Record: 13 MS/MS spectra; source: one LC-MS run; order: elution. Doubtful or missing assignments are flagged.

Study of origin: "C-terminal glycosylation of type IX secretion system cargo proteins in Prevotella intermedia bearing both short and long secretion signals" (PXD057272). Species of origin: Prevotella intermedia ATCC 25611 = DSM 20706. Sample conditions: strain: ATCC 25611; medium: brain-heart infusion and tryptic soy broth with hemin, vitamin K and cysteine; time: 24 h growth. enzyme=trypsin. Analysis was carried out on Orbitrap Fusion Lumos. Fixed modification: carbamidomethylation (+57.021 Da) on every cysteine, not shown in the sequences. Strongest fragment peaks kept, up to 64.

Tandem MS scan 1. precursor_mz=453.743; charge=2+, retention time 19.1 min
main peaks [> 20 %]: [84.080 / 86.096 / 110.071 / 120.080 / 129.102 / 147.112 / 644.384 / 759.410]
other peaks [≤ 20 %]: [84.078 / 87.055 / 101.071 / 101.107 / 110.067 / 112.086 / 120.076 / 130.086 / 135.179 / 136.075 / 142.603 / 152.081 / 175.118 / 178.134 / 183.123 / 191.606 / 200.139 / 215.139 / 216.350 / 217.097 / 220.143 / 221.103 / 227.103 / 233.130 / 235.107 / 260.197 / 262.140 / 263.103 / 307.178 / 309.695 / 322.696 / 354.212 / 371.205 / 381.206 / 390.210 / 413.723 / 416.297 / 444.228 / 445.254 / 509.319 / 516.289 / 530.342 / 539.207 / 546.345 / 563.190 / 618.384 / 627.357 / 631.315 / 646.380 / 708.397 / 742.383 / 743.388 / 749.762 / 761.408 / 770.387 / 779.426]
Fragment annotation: 147.112 is y1; 416.297 is y3; 530.342 is y4; 644.384 is y5; 322.696 is y5(2+); 759.410 is y6; 263.103 is b2; 129.102 is y1-H2O; 130.086 is y1-NH3; 627.357 is y5-NH3; 742.383 is y6-NH3; 371.205 is y6-H2O(2+); 235.107 is a2; 84.080 is immonium K-NH3; 86.096 is immonium L/I; 87.055 is immonium N; 101.107 is immonium K; 112.086 is immonium R-NH3; 120.080 is immonium F
Top candidate: FDNNIRK [85%]
Intensity explained: 57%
Bond coverage: 5 of 6
Precursor neutral mass: 905.471 Da

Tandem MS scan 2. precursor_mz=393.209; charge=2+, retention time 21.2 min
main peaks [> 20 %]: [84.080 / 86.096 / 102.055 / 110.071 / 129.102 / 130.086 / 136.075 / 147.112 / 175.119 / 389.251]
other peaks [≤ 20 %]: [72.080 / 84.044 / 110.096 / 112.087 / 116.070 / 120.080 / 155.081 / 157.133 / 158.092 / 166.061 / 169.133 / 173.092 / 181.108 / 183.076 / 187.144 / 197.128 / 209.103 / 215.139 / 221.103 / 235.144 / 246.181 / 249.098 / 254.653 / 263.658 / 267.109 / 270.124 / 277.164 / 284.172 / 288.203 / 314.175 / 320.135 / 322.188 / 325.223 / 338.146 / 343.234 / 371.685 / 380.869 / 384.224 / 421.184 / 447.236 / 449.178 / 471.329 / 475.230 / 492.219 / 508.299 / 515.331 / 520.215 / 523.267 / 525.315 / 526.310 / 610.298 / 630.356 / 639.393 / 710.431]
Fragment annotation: no assignments
Top candidate: no confident match
Precursor neutral mass: 784.403 Da

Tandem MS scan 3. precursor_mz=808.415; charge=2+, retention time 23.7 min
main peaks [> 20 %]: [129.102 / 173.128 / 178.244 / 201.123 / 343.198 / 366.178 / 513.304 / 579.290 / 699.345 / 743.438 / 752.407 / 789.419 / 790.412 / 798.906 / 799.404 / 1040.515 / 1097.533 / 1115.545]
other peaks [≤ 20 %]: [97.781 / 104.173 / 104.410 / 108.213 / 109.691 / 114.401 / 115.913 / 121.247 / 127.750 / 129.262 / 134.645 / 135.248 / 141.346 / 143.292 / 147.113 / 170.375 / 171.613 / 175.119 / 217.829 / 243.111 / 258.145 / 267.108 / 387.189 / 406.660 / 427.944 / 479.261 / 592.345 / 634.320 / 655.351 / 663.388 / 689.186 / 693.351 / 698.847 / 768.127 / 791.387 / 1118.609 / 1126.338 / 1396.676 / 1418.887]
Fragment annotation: no assignments
Top candidate: unknown
Precursor neutral mass: 1614.815 Da

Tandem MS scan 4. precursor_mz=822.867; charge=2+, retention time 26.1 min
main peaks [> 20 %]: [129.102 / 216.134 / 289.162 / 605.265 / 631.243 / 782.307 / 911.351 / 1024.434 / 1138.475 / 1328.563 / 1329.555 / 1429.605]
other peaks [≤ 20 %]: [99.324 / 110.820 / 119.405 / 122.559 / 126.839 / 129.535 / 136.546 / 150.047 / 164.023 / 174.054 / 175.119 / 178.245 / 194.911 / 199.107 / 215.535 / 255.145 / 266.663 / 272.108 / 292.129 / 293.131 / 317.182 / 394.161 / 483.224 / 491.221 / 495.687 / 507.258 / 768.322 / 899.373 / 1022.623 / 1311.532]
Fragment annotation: no assignments
Top candidate: none found
Precursor neutral mass: 1643.719 Da

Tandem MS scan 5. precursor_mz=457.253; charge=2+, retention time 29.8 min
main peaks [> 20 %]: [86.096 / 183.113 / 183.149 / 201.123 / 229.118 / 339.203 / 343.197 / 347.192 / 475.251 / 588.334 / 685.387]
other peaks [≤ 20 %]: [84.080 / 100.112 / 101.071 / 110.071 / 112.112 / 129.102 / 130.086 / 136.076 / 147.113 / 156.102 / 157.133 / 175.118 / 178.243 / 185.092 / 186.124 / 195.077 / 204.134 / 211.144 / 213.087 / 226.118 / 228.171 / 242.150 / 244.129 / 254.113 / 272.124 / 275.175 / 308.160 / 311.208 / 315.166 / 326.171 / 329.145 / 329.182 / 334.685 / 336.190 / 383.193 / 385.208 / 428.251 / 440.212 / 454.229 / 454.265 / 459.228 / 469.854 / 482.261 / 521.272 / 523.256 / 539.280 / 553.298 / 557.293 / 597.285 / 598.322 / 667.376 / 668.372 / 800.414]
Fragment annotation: no assignments
Top candidate: no peptide assigned
Precursor neutral mass: 912.491 Da

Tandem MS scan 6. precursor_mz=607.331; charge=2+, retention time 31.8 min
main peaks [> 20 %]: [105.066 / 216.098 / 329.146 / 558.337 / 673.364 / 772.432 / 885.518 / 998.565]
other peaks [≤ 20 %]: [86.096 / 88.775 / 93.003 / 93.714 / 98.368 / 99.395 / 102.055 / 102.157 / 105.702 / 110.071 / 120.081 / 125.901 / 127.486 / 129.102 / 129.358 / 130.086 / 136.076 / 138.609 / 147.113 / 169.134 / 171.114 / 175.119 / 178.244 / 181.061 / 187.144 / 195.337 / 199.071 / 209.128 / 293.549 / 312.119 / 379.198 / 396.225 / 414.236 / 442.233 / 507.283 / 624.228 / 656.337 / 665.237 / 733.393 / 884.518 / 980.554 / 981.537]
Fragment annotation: 147.113 is y1; 558.337 is y4; 998.565 is y7; 216.098 is b2; 129.102 is y1-H2O; 130.086 is y1-NH3; 981.537 is y7-NH3; 199.071 is b2-NH3; 110.071 is immonium H; 120.081 is immonium F
Top candidate: SQHFRPKWK [35%]
Precursor neutral mass: 1212.647 Da

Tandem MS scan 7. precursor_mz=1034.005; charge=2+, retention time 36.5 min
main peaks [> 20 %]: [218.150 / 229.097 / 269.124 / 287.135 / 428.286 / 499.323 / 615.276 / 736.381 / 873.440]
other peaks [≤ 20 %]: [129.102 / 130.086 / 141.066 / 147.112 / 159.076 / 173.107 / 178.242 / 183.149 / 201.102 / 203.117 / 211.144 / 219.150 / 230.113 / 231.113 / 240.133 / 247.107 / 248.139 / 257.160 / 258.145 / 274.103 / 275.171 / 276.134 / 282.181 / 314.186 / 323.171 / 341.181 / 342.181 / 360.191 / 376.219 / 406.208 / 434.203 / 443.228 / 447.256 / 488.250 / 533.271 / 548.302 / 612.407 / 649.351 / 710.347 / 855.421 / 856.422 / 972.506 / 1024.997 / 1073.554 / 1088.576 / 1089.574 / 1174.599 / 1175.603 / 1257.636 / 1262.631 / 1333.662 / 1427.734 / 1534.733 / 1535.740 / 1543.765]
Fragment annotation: no assignments
Top candidate: not identified
Precursor neutral mass: 2065.995 Da

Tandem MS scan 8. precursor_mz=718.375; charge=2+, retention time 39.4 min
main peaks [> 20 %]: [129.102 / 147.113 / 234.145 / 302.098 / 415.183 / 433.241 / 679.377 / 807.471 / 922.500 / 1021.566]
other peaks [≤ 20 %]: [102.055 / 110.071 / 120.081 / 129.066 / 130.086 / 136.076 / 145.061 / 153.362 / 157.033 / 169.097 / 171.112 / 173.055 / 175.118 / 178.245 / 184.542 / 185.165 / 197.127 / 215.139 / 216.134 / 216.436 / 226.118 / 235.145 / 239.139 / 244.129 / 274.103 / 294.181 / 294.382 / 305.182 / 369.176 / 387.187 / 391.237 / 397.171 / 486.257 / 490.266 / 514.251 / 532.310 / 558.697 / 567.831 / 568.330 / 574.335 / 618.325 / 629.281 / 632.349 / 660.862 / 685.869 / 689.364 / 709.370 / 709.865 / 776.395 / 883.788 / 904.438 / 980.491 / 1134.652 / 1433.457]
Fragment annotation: no assignments
Top candidate: unidentified
Precursor neutral mass: 1434.735 Da

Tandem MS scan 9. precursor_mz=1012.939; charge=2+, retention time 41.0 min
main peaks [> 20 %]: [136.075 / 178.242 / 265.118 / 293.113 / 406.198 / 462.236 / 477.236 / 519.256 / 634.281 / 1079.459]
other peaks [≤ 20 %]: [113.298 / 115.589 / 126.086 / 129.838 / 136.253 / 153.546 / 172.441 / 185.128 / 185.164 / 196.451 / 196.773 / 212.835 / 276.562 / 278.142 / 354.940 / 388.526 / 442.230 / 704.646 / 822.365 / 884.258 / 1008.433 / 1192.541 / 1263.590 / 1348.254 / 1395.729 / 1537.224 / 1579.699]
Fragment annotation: no assignments
Top candidate: none found
Precursor neutral mass: 2023.863 Da

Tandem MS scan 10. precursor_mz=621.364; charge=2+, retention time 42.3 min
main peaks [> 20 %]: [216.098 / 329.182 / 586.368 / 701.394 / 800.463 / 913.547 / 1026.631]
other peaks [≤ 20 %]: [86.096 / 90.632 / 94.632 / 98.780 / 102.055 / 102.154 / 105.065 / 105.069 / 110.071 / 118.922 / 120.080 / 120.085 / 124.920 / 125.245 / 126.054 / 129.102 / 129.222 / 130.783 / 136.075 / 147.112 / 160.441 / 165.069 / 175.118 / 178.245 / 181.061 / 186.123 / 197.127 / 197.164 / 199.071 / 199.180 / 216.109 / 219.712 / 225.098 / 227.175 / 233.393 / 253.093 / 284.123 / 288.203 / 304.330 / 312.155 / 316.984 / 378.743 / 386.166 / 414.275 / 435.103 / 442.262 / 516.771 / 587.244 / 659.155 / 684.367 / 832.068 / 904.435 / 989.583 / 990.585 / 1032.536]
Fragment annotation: no assignments
Top candidate: none found
Precursor neutral mass: 1240.713 Da

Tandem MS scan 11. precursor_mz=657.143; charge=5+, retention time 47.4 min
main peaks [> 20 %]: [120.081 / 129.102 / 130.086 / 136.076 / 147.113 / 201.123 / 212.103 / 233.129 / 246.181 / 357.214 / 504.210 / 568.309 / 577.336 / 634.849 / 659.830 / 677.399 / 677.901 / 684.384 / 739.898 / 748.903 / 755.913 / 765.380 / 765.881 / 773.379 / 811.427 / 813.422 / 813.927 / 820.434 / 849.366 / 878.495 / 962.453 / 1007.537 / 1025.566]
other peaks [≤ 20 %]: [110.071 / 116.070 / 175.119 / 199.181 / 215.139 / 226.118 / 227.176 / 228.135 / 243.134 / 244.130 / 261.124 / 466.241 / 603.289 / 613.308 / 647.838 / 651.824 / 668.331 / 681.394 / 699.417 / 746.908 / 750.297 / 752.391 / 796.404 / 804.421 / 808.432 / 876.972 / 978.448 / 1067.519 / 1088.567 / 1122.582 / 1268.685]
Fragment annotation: no assignments
Top candidate: no peptide assigned
Precursor neutral mass: 3280.679 Da

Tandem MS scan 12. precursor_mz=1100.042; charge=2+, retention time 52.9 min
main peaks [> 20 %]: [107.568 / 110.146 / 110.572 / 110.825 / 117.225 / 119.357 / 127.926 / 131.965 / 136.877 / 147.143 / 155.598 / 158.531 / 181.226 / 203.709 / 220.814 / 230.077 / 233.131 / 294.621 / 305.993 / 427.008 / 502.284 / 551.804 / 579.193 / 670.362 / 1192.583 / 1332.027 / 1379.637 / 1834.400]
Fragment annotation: no assignments
Top candidate: not identified
Precursor neutral mass: 2198.069 Da

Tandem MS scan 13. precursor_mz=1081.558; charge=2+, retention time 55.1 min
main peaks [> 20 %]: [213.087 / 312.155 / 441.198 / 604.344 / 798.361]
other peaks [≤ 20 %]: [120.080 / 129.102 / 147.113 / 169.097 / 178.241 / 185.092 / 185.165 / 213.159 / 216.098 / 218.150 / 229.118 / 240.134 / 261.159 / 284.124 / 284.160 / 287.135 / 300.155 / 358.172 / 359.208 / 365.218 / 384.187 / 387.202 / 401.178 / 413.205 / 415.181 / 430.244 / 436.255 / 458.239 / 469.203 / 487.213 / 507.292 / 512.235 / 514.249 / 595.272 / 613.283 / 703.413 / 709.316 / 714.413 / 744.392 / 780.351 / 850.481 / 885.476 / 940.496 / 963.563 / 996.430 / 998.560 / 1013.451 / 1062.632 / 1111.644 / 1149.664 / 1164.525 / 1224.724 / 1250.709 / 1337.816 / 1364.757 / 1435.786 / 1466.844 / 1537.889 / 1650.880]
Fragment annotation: no assignments
Top candidate: not identified
Precursor neutral mass: 2161.101 Da